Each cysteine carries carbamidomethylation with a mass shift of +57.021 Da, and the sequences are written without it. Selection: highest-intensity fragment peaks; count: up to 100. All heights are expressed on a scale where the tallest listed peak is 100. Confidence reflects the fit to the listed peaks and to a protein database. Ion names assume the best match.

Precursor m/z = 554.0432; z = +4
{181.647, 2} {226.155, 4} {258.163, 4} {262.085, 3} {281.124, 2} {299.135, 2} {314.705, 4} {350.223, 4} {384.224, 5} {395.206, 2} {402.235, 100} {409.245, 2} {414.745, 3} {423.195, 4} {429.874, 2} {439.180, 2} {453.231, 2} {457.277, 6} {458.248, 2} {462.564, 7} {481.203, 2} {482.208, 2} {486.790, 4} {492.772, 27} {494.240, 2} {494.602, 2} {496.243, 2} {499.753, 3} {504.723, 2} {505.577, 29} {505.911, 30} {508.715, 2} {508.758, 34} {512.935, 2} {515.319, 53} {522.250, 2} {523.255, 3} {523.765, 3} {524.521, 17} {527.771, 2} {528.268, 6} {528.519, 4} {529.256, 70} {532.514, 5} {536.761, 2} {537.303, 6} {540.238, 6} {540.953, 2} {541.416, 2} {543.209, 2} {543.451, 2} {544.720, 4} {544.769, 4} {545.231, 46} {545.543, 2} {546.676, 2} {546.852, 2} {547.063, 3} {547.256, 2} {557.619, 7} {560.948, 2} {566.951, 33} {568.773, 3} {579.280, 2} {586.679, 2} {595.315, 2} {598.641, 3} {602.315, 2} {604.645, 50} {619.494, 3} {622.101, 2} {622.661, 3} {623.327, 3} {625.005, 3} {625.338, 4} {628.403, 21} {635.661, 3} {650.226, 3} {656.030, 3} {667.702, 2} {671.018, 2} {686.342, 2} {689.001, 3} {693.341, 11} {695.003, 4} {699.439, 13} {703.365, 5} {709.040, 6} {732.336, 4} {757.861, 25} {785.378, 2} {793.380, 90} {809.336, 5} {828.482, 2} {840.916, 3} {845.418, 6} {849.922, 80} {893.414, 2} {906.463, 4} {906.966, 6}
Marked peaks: 226.155 -> PK internal | 258.163 -> y5(2+) | 314.705 -> y6(2+) | 350.223 -> y7(2+) | 384.224 -> y4-H2O | 402.235 -> y4 | 414.745 -> y8(2+) | 462.564 -> b12(3+) | 505.577 -> b13(3+) | 505.911 -> b13(3+) isotope | 515.319 -> y5 | 529.256 -> b14(3+) | 566.951 -> b15(3+) | 604.645 -> b16(3+) | 628.403 -> y6 | 656.030 -> y18(3+) | 693.341 -> b12(2+) | 699.439 -> y7 | 757.861 -> b13(2+) | 793.380 -> b14(2+) | 828.482 -> y8 | 840.916 -> b15-H2O(2+) | 849.922 -> b15(2+) | 906.463 -> b16(2+) | 906.966 -> b16(2+) isotope
Likeliest peptide: SCHVIPRPHSDVEAILPKSA (confidence 90%)
Modified residues: only the fixed ones; Precursor error: +0.6 ppm; Cleavages seen: 6 of 19; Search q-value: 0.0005; Observed mass: 2212.144 Da; Order taken from the database: S1-C2, H3-V12, P17-A20

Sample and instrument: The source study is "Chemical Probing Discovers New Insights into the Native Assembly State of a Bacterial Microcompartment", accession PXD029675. The biological material was derived from Salmonella enterica subsp. enterica serovar Typhimurium str. LT2. Experimental condition: strain: LT2; treatment: DSSO cross-linker. Cleavage enzyme: trypsin. The instrument in this experiment was Orbitrap Fusion Lumos; ions were fragmented by CID.